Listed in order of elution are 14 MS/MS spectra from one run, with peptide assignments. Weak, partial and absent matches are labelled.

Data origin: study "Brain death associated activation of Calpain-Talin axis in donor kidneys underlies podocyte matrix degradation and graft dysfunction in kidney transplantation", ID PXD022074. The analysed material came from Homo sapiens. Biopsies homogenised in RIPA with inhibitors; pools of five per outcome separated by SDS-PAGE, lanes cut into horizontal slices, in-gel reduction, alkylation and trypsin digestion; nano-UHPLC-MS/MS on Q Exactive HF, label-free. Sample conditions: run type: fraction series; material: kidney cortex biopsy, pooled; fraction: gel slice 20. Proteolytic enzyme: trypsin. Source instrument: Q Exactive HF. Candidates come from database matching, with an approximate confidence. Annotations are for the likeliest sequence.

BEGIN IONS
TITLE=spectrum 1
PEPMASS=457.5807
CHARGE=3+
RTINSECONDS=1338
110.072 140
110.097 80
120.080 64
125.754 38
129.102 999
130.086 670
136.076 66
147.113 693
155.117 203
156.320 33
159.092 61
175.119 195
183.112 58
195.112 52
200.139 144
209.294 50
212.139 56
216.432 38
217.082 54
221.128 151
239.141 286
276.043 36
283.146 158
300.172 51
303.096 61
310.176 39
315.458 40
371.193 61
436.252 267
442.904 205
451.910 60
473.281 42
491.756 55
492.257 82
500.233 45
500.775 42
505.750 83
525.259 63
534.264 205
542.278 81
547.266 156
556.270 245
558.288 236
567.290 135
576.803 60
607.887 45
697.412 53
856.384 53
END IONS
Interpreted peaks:
147.11: y1 +K
436.25: y7++
500.78: y8++ +E
558.29: y9++ +D
371.19: b3 +[Delta:H(2)C(2)]-TKD
500.23: b4 +E
505.75: b8++
556.27: b9++ +T
129.10: y1-H2O
130.09: y1-NH3
492.26: y8-NH3++
239.14: b2-NH3
547.27: b9-H2O++
451.91: prec-NH3+++
Hits:
  [Delta:H(2)C(2)]-TKDEPQRETLK 85%
Matched intensity: 58%
Backbone bonds with an ion: 6 of 10
Taxon: Homo sapiens
Observed mass: 1369.720 Da

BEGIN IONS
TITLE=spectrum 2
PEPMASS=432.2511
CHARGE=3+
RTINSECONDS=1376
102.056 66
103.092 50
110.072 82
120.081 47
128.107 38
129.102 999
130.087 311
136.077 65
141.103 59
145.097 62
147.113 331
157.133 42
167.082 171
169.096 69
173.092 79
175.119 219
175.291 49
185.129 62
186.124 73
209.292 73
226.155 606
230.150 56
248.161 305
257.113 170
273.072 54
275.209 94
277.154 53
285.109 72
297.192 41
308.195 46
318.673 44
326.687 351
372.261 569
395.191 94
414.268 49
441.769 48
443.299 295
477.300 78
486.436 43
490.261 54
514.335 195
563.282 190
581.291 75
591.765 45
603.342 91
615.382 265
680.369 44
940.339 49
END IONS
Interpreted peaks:
147.11: y1 +K
275.21: y2 +K
372.26: y3 +P
443.30: y4 +A
514.34: y5 +A
615.38: y6 +T
308.20: y6++
441.77: y9++ +PAV
285.11: b2 +[Delta:H(2)C(2)]-EE
581.29: b5 +KPA
680.37: b6 +V
129.10: y1-H2O
130.09: y1-NH3
395.19: b3-H2O
563.28: b5-H2O
257.11: a2
297.19: int KPA
102.06: imm. E
Hits:
  [Delta:H(2)C(2)]-EEKPAVTAAPKK 75%
Observed mass: 1293.731 Da

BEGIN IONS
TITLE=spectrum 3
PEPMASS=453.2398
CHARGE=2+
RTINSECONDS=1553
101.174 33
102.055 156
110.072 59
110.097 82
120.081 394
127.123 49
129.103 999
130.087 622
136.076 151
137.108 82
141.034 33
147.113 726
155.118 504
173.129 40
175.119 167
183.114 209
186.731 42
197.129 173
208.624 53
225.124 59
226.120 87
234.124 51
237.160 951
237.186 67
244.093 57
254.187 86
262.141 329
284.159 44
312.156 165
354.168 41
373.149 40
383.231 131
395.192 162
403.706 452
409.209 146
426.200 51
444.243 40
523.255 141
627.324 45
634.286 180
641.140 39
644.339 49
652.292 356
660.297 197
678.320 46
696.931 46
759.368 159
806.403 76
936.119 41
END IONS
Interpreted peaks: none made
Hits: no peptide assigned
Observed mass: 904.465 Da

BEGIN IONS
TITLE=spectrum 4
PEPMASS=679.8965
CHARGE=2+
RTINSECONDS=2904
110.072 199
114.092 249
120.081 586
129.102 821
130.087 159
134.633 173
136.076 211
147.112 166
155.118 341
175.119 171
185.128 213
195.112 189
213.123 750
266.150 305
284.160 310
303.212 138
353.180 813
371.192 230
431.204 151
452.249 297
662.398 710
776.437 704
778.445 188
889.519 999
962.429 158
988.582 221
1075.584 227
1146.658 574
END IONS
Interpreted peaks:
175.12: y1 +R
303.21: y2 +K
662.40: y5 +PYV
776.44: y6 +N
889.52: y7 +L
988.58: y8 +V
1146.66: y10 +AS
213.12: b2 +[Acetyl]-VA
284.16: b3 +A
371.19: b4 +S
195.11: b2-H2O
266.15: b3-H2O
353.18: b4-H2O
452.25: b5-H2O
114.09: a1
185.13: a2
136.08: imm. Y
Hits:
  [Acetyl]-VAASVLNPYVKR 85%
Matched intensity: 69%
Backbone bonds with an ion: 8 of 11
Taxon: Homo sapiens
Observed mass: 1357.778 Da

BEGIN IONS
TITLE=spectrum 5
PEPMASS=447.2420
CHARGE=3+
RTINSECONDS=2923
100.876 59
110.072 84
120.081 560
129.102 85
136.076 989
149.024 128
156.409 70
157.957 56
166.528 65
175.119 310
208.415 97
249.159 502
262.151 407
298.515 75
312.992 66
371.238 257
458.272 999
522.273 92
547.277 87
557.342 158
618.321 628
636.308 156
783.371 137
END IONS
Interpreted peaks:
175.12: y1 +R
371.24: y3 +PV
458.27: y4 +S
557.34: y5 +V
522.27: b5
636.31: b6 +N
783.37: b7 +F
110.07: imm. H
120.08: imm. F
Hits:
  N[Deamidated]VHGINFVSPVR 70%
  NVHGIN[Deamidated]FVSPVR 25%
Taxon: Homo sapiens
Observed mass: 1338.704 Da

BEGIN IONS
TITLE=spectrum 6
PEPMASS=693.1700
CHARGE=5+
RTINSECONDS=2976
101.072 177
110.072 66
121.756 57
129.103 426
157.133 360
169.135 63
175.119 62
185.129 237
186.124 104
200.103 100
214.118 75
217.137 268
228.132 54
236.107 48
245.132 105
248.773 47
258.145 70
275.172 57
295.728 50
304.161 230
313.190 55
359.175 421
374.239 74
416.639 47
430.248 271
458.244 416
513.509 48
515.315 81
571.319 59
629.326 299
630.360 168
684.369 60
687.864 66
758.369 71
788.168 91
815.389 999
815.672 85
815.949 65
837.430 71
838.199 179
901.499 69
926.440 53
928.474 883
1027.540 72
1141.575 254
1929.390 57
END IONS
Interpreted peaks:
275.17: y2 +QK
374.24: y3 +V
901.50: y8
515.32: y9++ +K
630.36: y11++ +TE
687.86: y12++ +D
837.43: y15++ +N[Deamidated]AI
185.13: b2 +LA
313.19: b3 +Q
684.37: b6 +LEE
129.10: y1-H2O
258.15: y2-NH3
571.32: y10-NH3++
157.13: a2
101.07: imm. Q
110.07: imm. H
Hits:
  LAQLEEAKQASIQHIQN[Deamidated]AIDTEKSQQALVQK 55%
  LAQLEEAKQASIQHIQNAIDTEKSQQALVQK at M+1 10%
  LAQLEEAKQ[Deamidated]ASIQHIQNAIDTEKSQQALVQK 5%
  LAQLEEAKQASIQ[Deamidated]HIQNAIDTEKSQQALVQK 5%
Observed mass: 3460.814 Da

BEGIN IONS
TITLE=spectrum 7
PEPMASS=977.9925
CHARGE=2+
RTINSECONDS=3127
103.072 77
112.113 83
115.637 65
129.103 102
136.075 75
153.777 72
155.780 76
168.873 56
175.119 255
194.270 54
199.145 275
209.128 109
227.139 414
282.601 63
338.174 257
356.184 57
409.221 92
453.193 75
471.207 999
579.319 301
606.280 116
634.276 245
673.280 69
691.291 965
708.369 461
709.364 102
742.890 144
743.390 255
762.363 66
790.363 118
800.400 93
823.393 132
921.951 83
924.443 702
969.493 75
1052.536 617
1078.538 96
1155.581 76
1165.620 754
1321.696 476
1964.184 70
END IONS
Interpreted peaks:
175.12: y1 +R
409.22: y3 +AY
579.32: y5 +GI
708.37: y6 +E
823.39: y7 +D
924.44: y8 +T
1052.54: y9 +K
1165.62: y10 +L
1321.70: y12 +GV
742.89: y13++ +Y
800.40: y14++ +D
227.14: b2 +[Delta:H(2)C(2)]-LS
356.18: b3 +E
471.21: b4 +D
634.28: b5 +Y
691.29: b6 +G
790.36: b7 +V
209.13: b2-H2O
338.17: b3-H2O
453.19: b4-H2O
673.28: b6-H2O
112.11: a1
199.15: a2
606.28: a5
762.36: a7
969.49: prec-NH3++
136.08: imm. Y
743.39: y13++ isotope
Hits:
  [Delta:H(2)C(2)]-LSEDYGVLKTDEGIAYR 85%
Matched intensity: 89%
Backbone bonds with an ion: 13 of 16
Taxon: Homo sapiens
Observed mass: 1953.970 Da

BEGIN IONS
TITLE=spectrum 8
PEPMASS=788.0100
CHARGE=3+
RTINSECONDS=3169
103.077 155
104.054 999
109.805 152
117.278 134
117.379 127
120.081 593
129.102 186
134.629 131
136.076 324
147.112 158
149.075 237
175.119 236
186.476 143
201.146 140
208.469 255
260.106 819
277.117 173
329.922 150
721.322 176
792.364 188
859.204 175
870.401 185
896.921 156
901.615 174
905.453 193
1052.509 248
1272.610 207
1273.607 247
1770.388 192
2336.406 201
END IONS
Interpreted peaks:
175.12: y1 +R
721.32: y5
792.36: y6 +A
905.45: y7 +L
1052.51: y8 +F
1272.61: y10 +GY
260.11: b2 +MQ
277.12: int FE
104.05: imm. M
120.08: imm. F
136.08: imm. Y
1273.61: y10 isotope
Hits:
  MQFESSSYEGYFLAC[Carbamidomethyl]EKER at M+1 90%
Matched intensity: 59%
Backbone bonds with an ion: 7 of 18
Taxon: Homo sapiens
Observed mass: 2361.008 Da (M+1 peak)

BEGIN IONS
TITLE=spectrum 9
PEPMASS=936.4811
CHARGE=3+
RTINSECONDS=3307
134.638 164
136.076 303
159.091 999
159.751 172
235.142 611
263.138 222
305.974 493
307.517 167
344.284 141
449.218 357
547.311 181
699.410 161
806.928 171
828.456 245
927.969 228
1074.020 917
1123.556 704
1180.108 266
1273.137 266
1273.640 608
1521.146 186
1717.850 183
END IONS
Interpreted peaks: none made
Hits: none found
Observed mass: 2806.421 Da

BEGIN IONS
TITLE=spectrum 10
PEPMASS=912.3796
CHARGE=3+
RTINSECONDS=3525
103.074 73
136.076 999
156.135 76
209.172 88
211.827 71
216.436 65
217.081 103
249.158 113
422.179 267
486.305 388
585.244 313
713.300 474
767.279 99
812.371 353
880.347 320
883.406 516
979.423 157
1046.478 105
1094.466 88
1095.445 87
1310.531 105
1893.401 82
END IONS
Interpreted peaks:
422.18: y3 +SC[Carbamidomethyl]R
585.24: y4 +Y
713.30: y5 +Q
812.37: y6 +V
883.41: y7 +A
1046.48: y8 +Y
767.28: b6
880.35: b7 +I
979.42: b8 +V
1094.47: b9 +D
1310.53: b11 +TD
217.08: int DT
136.08: imm. Y
Hits:
  [Acetyl]-GNDDHWIVDTDYDTYAVQYSC[Carbamidomethyl]R 50%
Observed mass: 2734.117 Da

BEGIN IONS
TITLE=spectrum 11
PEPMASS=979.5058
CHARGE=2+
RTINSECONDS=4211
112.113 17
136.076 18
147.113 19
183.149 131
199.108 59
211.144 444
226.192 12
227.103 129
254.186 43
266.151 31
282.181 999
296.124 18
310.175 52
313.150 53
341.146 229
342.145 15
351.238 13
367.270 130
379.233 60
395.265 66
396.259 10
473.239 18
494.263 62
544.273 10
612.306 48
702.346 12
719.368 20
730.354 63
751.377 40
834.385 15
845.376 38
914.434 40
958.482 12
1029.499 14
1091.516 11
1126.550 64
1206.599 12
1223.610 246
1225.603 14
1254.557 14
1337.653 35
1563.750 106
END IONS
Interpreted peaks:
147.11: y1 +K
310.18: y2 +Y
473.24: y3 +Y
544.27: y4 +A
730.35: y5 +W
845.38: y6 +D
1029.50: y8 +AI
1126.55: y9 +P
1223.61: y10 +P
612.31: y10++
1337.65: y11 +N
1563.75: y13 +PE
211.14: b2 +[Delta:H(2)C(2)]-LA
282.18: b3 +A
395.27: b4 +L
112.11: a1
183.15: a2
254.19: a3
367.27: a4
199.11: int PE-CO
227.10: int PE
266.15: int PPA
341.15: int PEN
379.23: int PPAI
494.26: int PPAID
136.08: imm. Y
Hits:
  [Delta:H(2)C(2)]-LAALPENPPAIDWAYYK 90%
Matched intensity: 91%
Backbone bonds with an ion: 13 of 16
Taxon: Homo sapiens
Observed mass: 1956.997 Da

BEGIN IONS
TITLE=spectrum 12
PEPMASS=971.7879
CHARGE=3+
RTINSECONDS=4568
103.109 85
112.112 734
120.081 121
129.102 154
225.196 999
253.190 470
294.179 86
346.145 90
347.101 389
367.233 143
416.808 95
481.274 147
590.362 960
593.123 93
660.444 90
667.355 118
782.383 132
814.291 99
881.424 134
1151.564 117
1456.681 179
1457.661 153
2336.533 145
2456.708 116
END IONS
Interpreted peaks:
294.18: y2 +FK
590.36: y5 +PAK
1151.56: y10
1456.68: y13 +GTF
253.19: b2 +[Delta:H(2)C(2)]-LL
367.23: b3 +N
481.27: b4 +N
667.36: b5 +W
782.38: b6 +D
1457.66: b12
129.10: y1-H2O
112.11: a1
225.20: a2
346.15: int DMV
347.10: int C[Carbamidomethyl]AD
120.08: imm. F
Hits:
  [Delta:H(2)C(2)]-LLNNWDVC[Carbamidomethyl]ADMVGTFTDTEDPAKFK 40%
Observed mass: 2912.342 Da

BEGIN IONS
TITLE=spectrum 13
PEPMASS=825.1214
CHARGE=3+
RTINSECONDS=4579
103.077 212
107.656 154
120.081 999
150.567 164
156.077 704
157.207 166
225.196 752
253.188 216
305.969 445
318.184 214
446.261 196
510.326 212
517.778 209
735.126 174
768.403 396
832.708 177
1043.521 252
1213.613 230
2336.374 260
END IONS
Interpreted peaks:
156.08: y1 +H
768.40: y7
1043.52: y9 +FQ
1213.61: y11 +GL
253.19: b2 +[Delta:H(2)C(2)]-LI
510.33: b4 +KE
517.78: b10++
225.20: a2
120.08: imm. F
Hits:
  [Delta:H(2)C(2)]-LIKEPAPDSGLLGLFQGQNSLLH 40%
Observed mass: 2472.342 Da

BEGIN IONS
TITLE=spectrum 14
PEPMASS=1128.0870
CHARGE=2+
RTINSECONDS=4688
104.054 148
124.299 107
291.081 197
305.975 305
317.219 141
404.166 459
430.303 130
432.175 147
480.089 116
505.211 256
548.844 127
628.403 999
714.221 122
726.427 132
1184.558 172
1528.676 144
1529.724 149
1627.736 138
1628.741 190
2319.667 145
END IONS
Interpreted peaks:
317.22: y3 +GLK
430.30: y4 +L
628.40: y6 +PT
291.08: b2 +[Formyl]-MM
404.17: b3 +I
505.21: b4 +T
1184.56: b10
1528.68: b13 +SWA
1627.74: b14 +V
432.18: int TSQD
104.05: imm. M
1628.74: b14 isotope
Hits:
  [Formyl]-MMITSQDVLHSWAVPTLGLK 40%
Observed mass: 2254.159 Da